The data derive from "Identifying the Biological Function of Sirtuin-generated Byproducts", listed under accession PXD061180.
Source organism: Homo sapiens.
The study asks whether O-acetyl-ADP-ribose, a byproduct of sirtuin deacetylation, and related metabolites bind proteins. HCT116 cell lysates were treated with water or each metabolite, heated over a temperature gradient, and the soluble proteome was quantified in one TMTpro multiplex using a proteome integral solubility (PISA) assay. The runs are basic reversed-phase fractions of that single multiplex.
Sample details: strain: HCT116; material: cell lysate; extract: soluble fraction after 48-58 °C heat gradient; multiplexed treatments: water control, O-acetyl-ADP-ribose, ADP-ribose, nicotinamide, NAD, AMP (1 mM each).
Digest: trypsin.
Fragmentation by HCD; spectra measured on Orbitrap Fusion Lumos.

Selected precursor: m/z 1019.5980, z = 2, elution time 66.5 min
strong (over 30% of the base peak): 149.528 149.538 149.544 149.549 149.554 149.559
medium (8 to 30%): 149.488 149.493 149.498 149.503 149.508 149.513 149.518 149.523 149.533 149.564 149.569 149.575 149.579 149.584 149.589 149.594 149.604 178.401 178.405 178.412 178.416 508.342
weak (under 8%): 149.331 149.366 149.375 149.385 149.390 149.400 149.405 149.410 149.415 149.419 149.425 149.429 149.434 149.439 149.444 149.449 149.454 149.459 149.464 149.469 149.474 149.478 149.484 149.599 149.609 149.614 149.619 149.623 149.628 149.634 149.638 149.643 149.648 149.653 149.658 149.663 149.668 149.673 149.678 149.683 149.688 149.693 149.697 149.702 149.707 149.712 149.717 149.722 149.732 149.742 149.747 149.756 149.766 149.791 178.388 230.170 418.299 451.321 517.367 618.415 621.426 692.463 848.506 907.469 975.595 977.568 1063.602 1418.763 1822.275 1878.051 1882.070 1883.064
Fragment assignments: {"451.321": "y1", "508.342": "y2", "621.426": "y3", "692.463": "y4", "975.595": "y6", "418.299": "b1", "517.367": "b2", "618.415": "b3", "848.506": "b5", "1063.602": "b7"}
Peptide call: [TMTpro]-LVTTEQSPWALGK[TMTpro]
Certainty: 0.90
Next best: none close
Modified residues: a TMTpro tag on the N-terminus and a TMTpro tag on K13
Monoisotopic mass: 2037.1756 Da
Mass error: +2.9 ppm
Bonds covered: 9 of 12
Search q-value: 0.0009
Protein: Histone-lysine N-methyltransferase, H3 lysine-36 specific (NSD1, Q96L73)
Neutral mass: 2037.181 Da
Order not fixed by the main ion series: T4-E5, Q6-S7, P8-W9